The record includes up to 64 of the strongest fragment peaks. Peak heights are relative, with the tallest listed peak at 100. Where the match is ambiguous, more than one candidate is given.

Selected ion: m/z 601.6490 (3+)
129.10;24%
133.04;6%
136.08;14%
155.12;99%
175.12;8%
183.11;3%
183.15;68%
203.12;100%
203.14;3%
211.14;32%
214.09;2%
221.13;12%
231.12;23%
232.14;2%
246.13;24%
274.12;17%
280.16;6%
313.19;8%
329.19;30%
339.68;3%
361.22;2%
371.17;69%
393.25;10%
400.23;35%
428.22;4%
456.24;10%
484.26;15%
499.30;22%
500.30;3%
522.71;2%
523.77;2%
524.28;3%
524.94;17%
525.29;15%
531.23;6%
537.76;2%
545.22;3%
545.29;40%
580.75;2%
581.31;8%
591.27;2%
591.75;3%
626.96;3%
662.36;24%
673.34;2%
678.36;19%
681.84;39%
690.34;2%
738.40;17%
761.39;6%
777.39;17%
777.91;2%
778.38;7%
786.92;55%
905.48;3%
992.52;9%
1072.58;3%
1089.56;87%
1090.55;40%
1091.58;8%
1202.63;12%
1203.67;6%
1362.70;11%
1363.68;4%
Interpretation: VMPIC[Carbamidomethyl]LPSKDYVAPGR
Posterior probability: 99%
Calculated monoisotopic mass: 1801.9219 Da
Mass error: +1.8 ppm
Explained intensity: 70%
Taxon: Rattus norvegicus
Order not fixed by the main ion series: V1-M2, C5-L6
Peak assignments:
133.04: immonium C(cam)
136.08: immonium Y
175.12: y(1)
183.15: int. PI-CO
203.12: a(2)
211.14: int. PI
231.12: b(2)
232.14: y(2)
246.13: int. IC[Carbamidomethyl]-CO
274.12: int. IC[Carbamidomethyl]
313.19: int. PSK
329.19: y(3)
371.17: int. PIC[Carbamidomethyl]
400.23: y(4)
428.22: int. PSKD
484.26: int. PIC[Carbamidomethyl]L
499.30: y(5)
545.29: y(10)++
581.31: int. PIC[Carbamidomethyl]LP
662.36: y(6)
673.34: y(12)-NH3++
681.84: y(12)++
690.34: int. PSKDYV
738.40: y(13)++
777.39: y(7)
777.91: y(14)-H2O++
786.92: y(14)++
905.48: y(8)
992.52: y(9)
1089.56: y(10)
1362.70: y(12)

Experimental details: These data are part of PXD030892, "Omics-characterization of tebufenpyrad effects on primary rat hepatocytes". Material from Rattus norvegicus was analysed. Sample details: treatment: vehicle (DMSO); dose: 0 µM (1% DMSO); time: 24 h. Digestion was done with trypsin. Spectra from Q Exactive.